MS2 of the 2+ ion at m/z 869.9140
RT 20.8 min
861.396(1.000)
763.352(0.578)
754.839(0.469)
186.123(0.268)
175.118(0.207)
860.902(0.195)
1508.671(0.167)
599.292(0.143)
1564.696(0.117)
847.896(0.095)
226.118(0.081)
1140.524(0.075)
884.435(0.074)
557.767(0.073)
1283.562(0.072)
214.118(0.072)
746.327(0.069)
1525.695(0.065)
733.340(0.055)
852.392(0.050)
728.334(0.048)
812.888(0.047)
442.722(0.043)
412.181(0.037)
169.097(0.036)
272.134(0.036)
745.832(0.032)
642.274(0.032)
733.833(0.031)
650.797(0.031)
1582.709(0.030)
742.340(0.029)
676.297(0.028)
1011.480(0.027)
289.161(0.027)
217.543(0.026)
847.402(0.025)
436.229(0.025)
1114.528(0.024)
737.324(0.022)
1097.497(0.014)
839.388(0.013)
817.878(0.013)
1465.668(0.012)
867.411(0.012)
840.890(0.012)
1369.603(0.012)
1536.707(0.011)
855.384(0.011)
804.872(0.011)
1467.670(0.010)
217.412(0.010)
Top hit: NVPQGETEREYFNR
Certainty: 0.99
Modified residues: none
Calculated monoisotopic mass: 1737.8071 Da
Precursor error: +3.7 ppm
Share of listed intensity explained: 86%
Protein: E3 ubiquitin-protein ligase RBBP6 (RBBP6, Q7Z6E9)
Position in protein: 785-798
Protein's organism: Homo sapiens
Observed mass: 1737.813 Da
Residues whose order the peaks leave open: P3-Q4, G5-E6, T7-E8
Ions assigned: 175.118 is y1, 289.161 is y2, 436.229 is y3, 599.292 is y4, 728.334 is y5, 884.435 is y6, 1114.528 is y8, 557.767 is y8++, 650.797 is y10++, 1525.695 is y12, 763.352 is y12++, 812.888 is y13++, 214.118 is b2, 855.384 is b8, 1011.480 is b9, 1140.524 is b10, 1564.696 is b13, 272.134 is y2-NH3, 867.411 is y6-NH3, 1097.497 is y8-NH3, 1283.562 is y10-NH3, 1508.671 is y12-NH3, 754.839 is y12-NH3++, 186.123 is a2, 1536.707 is a13, 860.902 is precursor-H2O++, 861.396 is precursor-NH3++, 226.118 is internal-PQ, 412.181 is internal-PQGE, 642.274 is internal-PQGETE

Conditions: The analysed material came from Homo sapiens. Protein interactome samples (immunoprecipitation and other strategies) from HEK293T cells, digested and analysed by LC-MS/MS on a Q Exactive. The sample: strain: HEK293T; material: cells. Peptides were generated by digestion with trypsin. These are HCD spectra.